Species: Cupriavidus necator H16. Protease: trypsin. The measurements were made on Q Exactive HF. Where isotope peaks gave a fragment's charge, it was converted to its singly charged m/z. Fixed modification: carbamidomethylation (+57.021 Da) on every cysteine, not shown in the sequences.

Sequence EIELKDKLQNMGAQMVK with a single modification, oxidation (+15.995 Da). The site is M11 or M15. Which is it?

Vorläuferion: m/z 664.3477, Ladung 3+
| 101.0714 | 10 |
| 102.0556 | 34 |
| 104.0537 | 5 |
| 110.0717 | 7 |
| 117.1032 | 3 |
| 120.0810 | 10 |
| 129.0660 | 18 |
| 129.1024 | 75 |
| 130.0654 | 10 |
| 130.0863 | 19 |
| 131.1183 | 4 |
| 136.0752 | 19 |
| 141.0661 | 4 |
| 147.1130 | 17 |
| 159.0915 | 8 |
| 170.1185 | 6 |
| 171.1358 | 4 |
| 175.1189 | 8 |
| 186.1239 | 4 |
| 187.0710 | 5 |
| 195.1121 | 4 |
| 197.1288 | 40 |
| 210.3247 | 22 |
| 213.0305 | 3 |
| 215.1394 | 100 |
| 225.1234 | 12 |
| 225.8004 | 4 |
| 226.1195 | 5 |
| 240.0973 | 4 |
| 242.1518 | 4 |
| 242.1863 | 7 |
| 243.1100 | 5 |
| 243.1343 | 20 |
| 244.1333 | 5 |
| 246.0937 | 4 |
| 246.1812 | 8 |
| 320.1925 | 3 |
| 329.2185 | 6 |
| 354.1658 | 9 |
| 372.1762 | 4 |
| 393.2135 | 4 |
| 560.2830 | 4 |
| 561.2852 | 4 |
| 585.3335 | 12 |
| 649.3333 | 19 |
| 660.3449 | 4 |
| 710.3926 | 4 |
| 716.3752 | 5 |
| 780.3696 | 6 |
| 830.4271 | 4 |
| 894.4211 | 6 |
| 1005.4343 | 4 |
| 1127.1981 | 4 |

The modification is on M15: EIELKDKLQNMGAQM(+15.99)VK. It is M15, and not M11, that fits y3 at 393.2135 and y6 at 649.3333.

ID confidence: confident, 98%
Peaks accounted for: 215.1394 is a2, 129.1024 is y1-18, 102.0556 is a1, 243.1343 is b2, 649.3333 is y6, 130.0863 is y1-17, 129.0660 is int GA, 147.1130 is y1, 585.3335 is y6-64, 225.1234 is b2-18, 101.0714 is Imm-Q, 354.1658 is b3-18, 246.1812 is y2, 242.1863 is int LK, 894.4211 is y8, 329.2185 is y3-64, 780.3696 is y7, 716.3752 is y7-64, 104.0537 is Imm-M, 243.1100 is int QN, 393.2135 is y3, 242.1518 is int LQ, 372.1762 is b3